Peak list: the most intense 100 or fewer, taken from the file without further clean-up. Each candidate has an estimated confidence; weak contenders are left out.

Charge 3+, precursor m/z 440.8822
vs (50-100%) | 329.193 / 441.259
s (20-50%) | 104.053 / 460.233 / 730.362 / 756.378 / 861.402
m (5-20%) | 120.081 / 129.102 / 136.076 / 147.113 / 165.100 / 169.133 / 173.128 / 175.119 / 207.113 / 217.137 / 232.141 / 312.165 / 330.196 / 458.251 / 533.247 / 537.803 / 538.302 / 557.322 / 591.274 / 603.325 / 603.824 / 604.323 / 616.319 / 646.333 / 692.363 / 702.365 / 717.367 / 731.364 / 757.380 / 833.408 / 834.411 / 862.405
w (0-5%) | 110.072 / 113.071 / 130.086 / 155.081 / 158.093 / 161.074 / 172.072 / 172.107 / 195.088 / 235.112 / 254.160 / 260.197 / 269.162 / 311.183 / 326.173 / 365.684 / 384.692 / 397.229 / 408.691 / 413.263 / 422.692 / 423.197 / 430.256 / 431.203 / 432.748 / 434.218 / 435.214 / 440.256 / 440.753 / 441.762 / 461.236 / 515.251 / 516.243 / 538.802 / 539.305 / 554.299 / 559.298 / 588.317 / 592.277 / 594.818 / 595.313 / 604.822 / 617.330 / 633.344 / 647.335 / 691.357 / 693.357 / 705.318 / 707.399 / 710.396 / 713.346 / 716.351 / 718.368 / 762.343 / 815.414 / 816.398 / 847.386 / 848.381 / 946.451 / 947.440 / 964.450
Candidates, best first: {"RPGFTGNMMPGR": 0.99}
Modifications: none
Mass error: +1.6 ppm
Share of listed intensity explained: 50%
Backbone bonds with an ion: 10 of 11
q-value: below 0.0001
Species: Akkermansia muciniphila
Peak identities:
* 329.193 = y3
* 730.362 = b7
* 104.053 = immonium M
* 460.233 = y4
* 861.402 = b8
* 833.408 = a8
* 175.119 = y1
* 731.364 = b7 iso1
* 591.274 = y5
* 616.319 = b6
* 330.196 = y3 iso1
* 312.165 = y3-NH3
* 165.100 = y3²⁺
* 702.365 = a7
* 862.405 = b8 iso1
* 458.251 = b4
* 834.411 = a8 iso1
* 120.081 = immonium F
* 232.141 = y2
* 365.684 = b7²⁺
* 461.236 = y4 iso1
* 422.692 = b8-NH3²⁺
* 311.183 = b3
* 559.298 = b5
* 431.203 = b8²⁺
* 705.318 = y6
* 158.093 = y1-NH3
* 155.081 = internal PG
* 430.256 = a4
* 172.072 = internal GN
* 423.197 = b8-NH3²⁺ iso1
* 762.343 = y7
* 592.277 = y5 iso1
* 254.160 = b2

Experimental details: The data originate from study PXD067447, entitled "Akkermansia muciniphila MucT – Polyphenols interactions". The sample was prepared from Akkermansia muciniphila ATCC BAA-835. Conditions of this sample: strain: MucT (ATCC BAA-835); material: cells; medium: basal medium; treatment: vehicle control; time: 21 h. Digestion protease: trypsin. Fragmentation by HCD; spectra measured on Orbitrap Exploris 480.